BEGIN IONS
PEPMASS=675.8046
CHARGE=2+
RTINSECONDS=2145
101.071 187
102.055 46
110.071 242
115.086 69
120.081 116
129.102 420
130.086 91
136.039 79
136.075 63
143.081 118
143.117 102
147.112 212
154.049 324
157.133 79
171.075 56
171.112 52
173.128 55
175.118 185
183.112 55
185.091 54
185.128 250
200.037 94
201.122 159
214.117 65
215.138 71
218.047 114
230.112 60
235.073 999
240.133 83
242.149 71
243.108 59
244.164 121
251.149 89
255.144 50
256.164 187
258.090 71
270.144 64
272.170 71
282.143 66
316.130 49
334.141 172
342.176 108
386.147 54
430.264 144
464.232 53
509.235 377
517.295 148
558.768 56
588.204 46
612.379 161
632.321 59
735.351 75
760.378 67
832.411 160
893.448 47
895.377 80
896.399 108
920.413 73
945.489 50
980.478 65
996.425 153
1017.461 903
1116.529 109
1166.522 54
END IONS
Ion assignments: 235.073 = b2, 1017.461 = y9, 129.102 = y1-H2O, 509.235 = y9^2, 147.112 = y1, 101.071 = imm Q, 334.141 = b3, 517.295 = y5, 430.264 = y4, 1116.529 = y10, 130.086 = y1-NH3, 920.413 = y8, 760.378 = y7, 270.144 = b3-CH4SO, 632.321 = y6, 171.075 = b2-CH4SO, 558.768 = y10^2, 386.147 = int. PC[+57.0215]Q, 316.130 = b3-H2O, 588.204 = int. PC[+57.0215]QDS
Rank 1: SM[+15.9949]VPC[+57.0215]QDSPSVK
Est. probability: 99%
Formula: C54H91N15O21S2; Precursor mass error: -0.7 ppm; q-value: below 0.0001; Source protein: Leukotriene A(4) hydrolase (LTA4H, A0A671UCF5); Measured neutral mass: 1349.595 Da

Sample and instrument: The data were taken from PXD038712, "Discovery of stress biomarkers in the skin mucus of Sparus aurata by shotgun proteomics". The origin of the sample is Sparus aurata. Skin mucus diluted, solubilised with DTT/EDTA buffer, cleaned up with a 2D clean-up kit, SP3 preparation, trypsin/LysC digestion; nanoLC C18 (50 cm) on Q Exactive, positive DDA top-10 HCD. Recorded for this sample: material: skin mucus; treatment: hypoxia. Digestion was done with trypsin. Acquisition was done on Q Exactive.